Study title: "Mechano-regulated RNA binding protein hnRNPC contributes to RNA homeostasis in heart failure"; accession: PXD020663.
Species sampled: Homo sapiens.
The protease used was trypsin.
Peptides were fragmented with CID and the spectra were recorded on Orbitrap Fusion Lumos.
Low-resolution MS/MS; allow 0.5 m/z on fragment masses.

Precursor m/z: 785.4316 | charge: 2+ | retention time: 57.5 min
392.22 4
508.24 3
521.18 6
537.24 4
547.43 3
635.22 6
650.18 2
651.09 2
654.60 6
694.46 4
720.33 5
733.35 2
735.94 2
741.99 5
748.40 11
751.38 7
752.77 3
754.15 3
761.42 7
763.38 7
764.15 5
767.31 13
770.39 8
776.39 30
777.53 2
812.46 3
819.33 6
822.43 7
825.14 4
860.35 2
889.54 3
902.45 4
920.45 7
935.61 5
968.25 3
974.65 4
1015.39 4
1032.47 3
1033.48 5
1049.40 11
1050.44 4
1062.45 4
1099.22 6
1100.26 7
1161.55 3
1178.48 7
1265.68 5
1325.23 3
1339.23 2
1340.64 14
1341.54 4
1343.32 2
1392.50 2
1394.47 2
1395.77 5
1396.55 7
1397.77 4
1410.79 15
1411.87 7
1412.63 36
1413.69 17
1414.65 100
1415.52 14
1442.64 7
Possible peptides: {"[TMTpro]-SENIATLQFSR": 0.99}
Mods: a TMTpro tag on the N-terminus; Calculated mass: 1568.8483 Da; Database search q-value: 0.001; Taxon: Homo sapiens; Neutral mass: 1568.849 Da; Cleavage: one end was not made by the enzyme; Residues the ladder does not order: Q8-S10
Peak labels: 392.22 b1; 521.18 b2; 537.24 y4; 635.22 b3; 650.18 y5; 720.33 a4; 733.35 y6-H2O; 748.40 b4; 751.38 y6; 776.39 precursor-H2O++; 819.33 b5; 822.43 y7; 902.45 b6-H2O; 920.45 b6; 1032.47 y9-NH3; 1033.48 b7; 1049.40 y9; 1050.44 y9 isotope; 1178.48 y10; 1395.77 b10